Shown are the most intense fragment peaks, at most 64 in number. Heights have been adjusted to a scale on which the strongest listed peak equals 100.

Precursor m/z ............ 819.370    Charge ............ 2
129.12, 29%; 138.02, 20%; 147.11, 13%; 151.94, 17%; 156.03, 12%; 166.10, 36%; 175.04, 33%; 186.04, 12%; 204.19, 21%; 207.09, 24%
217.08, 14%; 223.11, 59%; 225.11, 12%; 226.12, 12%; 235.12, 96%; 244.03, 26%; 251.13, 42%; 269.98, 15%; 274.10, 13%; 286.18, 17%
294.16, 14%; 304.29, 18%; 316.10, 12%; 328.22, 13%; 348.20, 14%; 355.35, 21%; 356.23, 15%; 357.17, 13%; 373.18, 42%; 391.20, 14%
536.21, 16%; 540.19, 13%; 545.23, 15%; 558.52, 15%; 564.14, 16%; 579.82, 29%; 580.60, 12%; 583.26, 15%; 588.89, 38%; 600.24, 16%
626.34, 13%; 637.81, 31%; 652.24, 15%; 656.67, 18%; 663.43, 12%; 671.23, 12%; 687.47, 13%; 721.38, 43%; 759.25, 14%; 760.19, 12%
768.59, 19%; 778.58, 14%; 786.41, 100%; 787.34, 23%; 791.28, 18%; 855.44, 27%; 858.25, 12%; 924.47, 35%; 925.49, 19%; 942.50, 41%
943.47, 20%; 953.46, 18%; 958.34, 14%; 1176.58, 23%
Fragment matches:
- y1, 175.04
- y3, 373.18
- y7, 786.41
- y8, 953.46
- y11++, 637.81
- b2, 251.13
- y8-H3PO4, 855.44
- y9-H3PO4, 942.50
- y11-H3PO4, 1176.58
- y11-H3PO4++, 588.89
- a2, 223.11
- y7 iso1, 787.34
- y9-H3PO4 iso1, 943.47
Matches:
* SYIPHSS(+79.97)PSQTPTR, 75%
* SYIPHSSPSQT(+79.97)PTR, 20%
Source protein: Autophagy-related protein 2 homolog B (Atg2b, Q80XK6)
Protein positions: 1575-1588
Organism: Mus musculus

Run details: Sample origin: Mus musculus. Which instrument? Orbitrap Fusion Lumos. Fragment tolerance: 0.5 m/z.